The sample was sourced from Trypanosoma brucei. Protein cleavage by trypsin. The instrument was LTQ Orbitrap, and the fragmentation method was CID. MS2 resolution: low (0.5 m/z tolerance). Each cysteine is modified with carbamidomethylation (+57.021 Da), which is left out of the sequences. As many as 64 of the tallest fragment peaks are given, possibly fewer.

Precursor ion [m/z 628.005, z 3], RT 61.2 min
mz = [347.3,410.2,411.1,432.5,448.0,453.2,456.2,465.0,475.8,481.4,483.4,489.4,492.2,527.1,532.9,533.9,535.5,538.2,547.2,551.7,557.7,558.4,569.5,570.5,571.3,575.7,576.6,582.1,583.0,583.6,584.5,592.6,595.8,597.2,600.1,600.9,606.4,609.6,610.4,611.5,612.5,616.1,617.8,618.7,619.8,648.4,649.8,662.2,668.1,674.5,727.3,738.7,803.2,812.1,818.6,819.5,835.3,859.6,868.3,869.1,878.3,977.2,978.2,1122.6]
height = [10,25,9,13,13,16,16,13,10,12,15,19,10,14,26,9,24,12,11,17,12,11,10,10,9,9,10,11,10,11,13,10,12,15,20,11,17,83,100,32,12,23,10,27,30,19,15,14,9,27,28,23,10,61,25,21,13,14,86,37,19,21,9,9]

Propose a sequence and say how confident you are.
FLTNDASEVSGLLQFLK, probability 0.99

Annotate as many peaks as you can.
610.4 = y11^2+, 868.3 = y16^2+ or b16^2+, 812.1 = b15^2+, 674.5 = b13^2+, 532.9 = b10^2+, 818.6 = y7, 489.4 = b9^2+, 648.4 = y5, 878.3 = b8, 453.2 = y8^2+, 662.2 = b6, 617.8 = b12^2+

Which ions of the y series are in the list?
y5, y7, y8 and y11.

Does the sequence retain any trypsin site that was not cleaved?
None were missed.